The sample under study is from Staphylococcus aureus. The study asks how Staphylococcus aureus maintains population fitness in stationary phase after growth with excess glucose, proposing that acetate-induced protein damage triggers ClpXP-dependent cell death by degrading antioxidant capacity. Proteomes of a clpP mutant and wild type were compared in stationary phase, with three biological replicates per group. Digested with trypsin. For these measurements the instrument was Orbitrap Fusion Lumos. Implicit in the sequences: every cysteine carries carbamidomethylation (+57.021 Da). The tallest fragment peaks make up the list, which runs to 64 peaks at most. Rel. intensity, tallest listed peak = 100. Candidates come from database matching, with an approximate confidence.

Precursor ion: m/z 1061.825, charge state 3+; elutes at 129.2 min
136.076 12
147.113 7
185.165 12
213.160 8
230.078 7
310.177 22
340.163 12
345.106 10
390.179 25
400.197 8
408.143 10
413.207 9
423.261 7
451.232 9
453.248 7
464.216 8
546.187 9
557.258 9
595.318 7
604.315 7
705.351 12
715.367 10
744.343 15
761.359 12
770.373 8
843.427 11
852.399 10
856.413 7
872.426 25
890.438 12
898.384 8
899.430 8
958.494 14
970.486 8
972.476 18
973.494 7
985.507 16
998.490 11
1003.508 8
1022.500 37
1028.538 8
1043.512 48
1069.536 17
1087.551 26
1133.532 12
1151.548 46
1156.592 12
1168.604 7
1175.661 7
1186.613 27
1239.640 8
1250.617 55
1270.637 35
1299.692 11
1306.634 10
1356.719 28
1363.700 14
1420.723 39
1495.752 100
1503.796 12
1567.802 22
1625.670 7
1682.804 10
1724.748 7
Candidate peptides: {"QTVTSLMEIM[+15.9949]YEDMPQNLAEQYEIYK": 0.60, "QTVTSLMEIMYEDM[+15.9949]PQNLAEQYEIYK": 0.30}
The doubt is over which residue is modified.
Protein match: Pyruvate dehydrogenase E1 component subunit alpha (pdhA, P60089) | Location: 340-365 | Species: Staphylococcus aureus | Measured neutral mass: 3182.453 Da
Labelled peaks under the best match: {"147.113": "y1", "310.177": "y2", "423.261": "y3", "715.367": "y5", "843.427": "y6", "972.476": "y7", "1043.512": "y8", "1156.592": "y9", "1270.637": "y10", "1495.752": "y12", "890.438": "b8", "1003.508": "b9", "413.207": "b4-NH3", "872.426": "b8-H2O", "985.507": "b9-H2O", "1133.532": "b10-NH3", "340.163": "internal PQN", "408.143": "internal YED", "453.248": "internal PQNL", "136.076": "imm. Y"}